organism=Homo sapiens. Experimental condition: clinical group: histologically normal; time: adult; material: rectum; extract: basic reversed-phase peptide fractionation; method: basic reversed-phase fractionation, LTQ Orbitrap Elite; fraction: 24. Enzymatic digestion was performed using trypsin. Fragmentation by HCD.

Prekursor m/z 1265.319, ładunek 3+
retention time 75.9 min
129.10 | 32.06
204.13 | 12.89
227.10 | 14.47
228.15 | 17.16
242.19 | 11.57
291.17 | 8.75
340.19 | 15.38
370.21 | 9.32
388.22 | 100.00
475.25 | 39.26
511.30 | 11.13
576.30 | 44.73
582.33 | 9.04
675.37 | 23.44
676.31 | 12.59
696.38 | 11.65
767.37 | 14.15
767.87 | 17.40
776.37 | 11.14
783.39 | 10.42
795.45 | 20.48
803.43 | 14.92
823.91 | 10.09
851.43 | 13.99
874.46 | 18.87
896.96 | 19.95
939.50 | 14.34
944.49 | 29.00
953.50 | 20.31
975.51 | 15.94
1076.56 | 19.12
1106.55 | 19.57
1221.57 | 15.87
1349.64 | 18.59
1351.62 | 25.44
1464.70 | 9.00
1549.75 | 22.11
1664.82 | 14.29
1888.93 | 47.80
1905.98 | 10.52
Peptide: RAPSVANVGSHC(cam)DLSLKIPEISIQDMTAQVTSPSGK (high, 99%)
Elemental formula: C160H269N47O55S2
Intensity explained: 97%
Bonds covered: 26 of 35
Protein: Filamin-A (FLNA, P21333)
Species: Homo sapiens
Measured neutral mass: 3792.935 Da
Stretches of unproven order: R1-A2, P3-V5, G9-S10, C12-D13, P19-I21, S22-I23, G35-K36
Peak annotations:
y4 388.22
y18 1888.93
y6 576.30
y5 475.25
y1-H2O 129.10
b18-H2O^2+ 944.49
b13 1351.62
y7 675.37
y15 1549.75
b8 795.45
b18^2+ 953.50
b17^2+ 896.96
y11 1106.55
b11 1076.56
y9 874.46
y13 1349.64
b15-H2O^2+ M+1 767.87
b2 228.15
y10 975.51
y12 1221.57
internal-IPE 340.19
y8 803.43
internal-PE 227.10
b10 939.50
b16 1664.82
b15-H2O^2+ 767.37
y2 204.13
b13^2+ 676.31
b7 696.38
internal-LK 242.19
b15^2+ 776.37
b5 511.30
b18 1905.98
b16-H2O^2+ 823.91
y4-H2O 370.21
b6 582.33
b14 1464.70
y3 291.17